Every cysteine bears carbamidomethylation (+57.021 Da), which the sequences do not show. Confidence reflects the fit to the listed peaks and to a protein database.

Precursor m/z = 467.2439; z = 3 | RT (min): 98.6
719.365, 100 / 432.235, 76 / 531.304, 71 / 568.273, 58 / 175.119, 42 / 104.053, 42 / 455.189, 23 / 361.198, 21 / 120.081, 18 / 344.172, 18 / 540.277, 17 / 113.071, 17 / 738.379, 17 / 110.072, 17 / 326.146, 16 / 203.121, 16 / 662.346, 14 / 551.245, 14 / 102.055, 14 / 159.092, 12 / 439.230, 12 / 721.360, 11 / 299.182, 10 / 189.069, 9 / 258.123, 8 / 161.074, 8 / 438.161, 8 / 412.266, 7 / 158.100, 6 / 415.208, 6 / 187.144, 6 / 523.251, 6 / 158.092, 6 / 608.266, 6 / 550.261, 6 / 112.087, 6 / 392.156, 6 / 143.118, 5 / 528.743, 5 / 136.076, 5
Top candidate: LPGGNEIGMVAWR
Est. probability: 99%
Competing matches: none
Modified residues: none | Elemental formula: C62H98N18O17S
Matched peaks:
- Imm-E, 102.055
- Imm-M, 104.053
- Imm-R-NH3, 112.087
- y1-NH3, 158.092
- Imm-W, 159.092
- int. GM-CO, 161.074
- y1, 175.119
- int. GM, 189.069
- int. AW, 258.123
- int. PGGN, 326.146
- y2-NH3, 344.172
- y2, 361.198
- y3-NH3, 415.208
- y3, 432.235
- b5, 439.230
- int. PGGNE, 455.189
- y4, 531.304
- a6, 540.277
- b6-H2O, 550.261
- b6-NH3, 551.245
- b6, 568.273
- y5, 662.346
- y6, 719.365
- b8, 738.379

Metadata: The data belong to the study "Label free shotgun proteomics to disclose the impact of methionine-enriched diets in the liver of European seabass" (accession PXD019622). Source species: Dicentrarchus labrax. Experimental condition: material: liver; time: 85 days of feeding. Protease used: trypsin. For these measurements the instrument was Q Exactive.